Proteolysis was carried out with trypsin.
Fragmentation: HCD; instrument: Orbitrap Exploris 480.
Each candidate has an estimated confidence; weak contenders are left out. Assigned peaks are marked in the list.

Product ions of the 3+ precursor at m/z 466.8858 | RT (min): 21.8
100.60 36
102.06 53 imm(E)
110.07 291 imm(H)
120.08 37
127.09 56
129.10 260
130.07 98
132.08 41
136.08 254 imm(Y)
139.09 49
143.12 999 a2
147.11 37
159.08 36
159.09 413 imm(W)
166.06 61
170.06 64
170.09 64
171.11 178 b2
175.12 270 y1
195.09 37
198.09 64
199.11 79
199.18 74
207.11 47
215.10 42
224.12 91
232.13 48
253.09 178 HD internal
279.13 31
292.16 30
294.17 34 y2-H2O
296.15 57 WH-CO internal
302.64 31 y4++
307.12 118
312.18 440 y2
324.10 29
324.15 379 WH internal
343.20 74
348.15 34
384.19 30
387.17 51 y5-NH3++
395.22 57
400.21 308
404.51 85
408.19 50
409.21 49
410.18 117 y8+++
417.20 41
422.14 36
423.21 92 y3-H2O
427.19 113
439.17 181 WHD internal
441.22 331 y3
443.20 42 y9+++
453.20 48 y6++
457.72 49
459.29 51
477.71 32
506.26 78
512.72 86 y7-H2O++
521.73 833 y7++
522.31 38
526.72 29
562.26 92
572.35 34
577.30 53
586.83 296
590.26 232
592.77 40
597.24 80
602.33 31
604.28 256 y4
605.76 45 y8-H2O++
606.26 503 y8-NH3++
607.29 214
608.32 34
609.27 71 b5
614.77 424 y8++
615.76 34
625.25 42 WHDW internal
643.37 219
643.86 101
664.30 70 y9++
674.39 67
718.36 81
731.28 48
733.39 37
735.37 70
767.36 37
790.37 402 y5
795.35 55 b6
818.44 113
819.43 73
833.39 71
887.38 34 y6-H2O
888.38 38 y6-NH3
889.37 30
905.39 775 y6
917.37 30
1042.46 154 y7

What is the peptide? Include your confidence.
AVWHDWYEHR (99%)